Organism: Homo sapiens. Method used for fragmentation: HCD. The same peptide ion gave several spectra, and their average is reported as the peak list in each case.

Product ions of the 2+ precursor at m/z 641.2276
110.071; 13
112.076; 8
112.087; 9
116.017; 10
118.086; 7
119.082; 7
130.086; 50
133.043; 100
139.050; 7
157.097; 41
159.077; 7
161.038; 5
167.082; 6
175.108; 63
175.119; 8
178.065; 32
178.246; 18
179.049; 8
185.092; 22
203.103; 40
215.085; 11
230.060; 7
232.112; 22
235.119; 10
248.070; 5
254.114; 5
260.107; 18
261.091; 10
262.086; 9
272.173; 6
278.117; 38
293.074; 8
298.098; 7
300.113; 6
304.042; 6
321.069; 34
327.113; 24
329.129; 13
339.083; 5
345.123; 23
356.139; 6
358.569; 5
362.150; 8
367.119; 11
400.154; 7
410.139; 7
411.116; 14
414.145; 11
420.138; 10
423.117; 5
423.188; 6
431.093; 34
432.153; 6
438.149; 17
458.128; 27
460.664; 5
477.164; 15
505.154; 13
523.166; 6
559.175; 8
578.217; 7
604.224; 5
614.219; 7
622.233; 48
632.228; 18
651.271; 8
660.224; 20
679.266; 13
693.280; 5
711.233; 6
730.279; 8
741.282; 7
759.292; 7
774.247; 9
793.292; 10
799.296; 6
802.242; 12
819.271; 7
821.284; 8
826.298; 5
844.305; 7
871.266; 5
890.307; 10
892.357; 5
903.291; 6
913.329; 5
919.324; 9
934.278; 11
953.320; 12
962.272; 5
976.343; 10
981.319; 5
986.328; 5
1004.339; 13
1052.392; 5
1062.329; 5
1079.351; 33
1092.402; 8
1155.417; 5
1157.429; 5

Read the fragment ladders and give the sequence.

Neutral precursor mass: 1280.441 Da, from m/z 641.2276 at charge 2+.

y series from the C-terminal end, starting value H2O + H+ (19.018):
y1 118.086: +99.068 = V
y ion 278.117: +160.031 = a gap (could be C + G, in either order)
y ion 438.149: +160.032 = a gap (could be C + G, in either order)
y ion 622.233: +184.084 = a gap (could be P + S, in either order)
y ion 759.292: +137.059 = H
y ion 919.324: +160.032 = a gap (could be C + G, in either order)
y ion 1079.351: +160.027 = a gap (could be C + G, in either order)
Beyond the last y ion, up to the whole peptide (MH+): 202.10 = a gap (could be A + M, or C + V, or T + T, in either order)

From a start of one proton (1.007), the b ions read from the N-terminal end:
b2 203.103: +202.096 = a gap (could be A + M, or C + V, or T + T, in either order)
b ion 523.166: +320.063 = a gap of unknown composition
b ion 660.224: +137.058 = H
b ion 844.305: +184.081 = a gap (could be P + S, in either order)
b ion 1004.339: +160.034 = a gap (could be C + G, in either order)
The whole peptide (MH+ - H2O) lies 259.10 above the last b ion, matching a gap (could be C + R, or M + Q, in either order)

These singly charged ions give only part of the sequence: [gap 202.096][gap 160.027][gap 160.032]H[gap 184.081][gap 160.034][gap 160.031]V.

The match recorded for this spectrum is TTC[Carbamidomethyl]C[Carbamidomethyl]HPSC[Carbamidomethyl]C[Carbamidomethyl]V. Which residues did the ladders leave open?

202.096 Da is TT, whose residues add up to 202.095.
160.027 Da is C[Carbamidomethyl], whose residues add up to 160.031.
160.032 Da is C[Carbamidomethyl], whose residues add up to 160.031.
184.081 Da is PS, whose residues add up to 184.085.
160.034 Da is C[Carbamidomethyl], whose residues add up to 160.031.
160.031 Da is C[Carbamidomethyl], whose residues add up to 160.031.
Total: 1280.441 Da calculated, 1280.441 Da from the precursor.

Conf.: secure
Fragment assignments: {"y1": 118.086, "y2": 278.117, "y3": 438.149, "y5": 622.233, "y6": 759.292, "y7": 919.324, "y8": 1079.351, "b2": 203.103, "b4": 523.166, "b5": 660.224, "b7": 844.305, "b8": 1004.339, "y2-H2O": 260.107, "y3-H2O": 420.138, "y5-H2O": 604.224, "y6-H2O": 741.282, "b2-H2O": 185.092, "b3-H2O": 345.123, "b4-H2O": 505.154, "b7-H2O": 826.298, "b8-H2O": 986.328, "a2": 175.108, "a8": 976.343, "prec-H2O++": 632.228, "internal-C[Carbamidomethyl]C[Carbamidomethyl]H": 458.128, "internal-TC[Carbamidomethyl]C[Carbamidomethyl]H": 559.175, "imm(H)": 110.071, "imm(C(cam))": 133.043}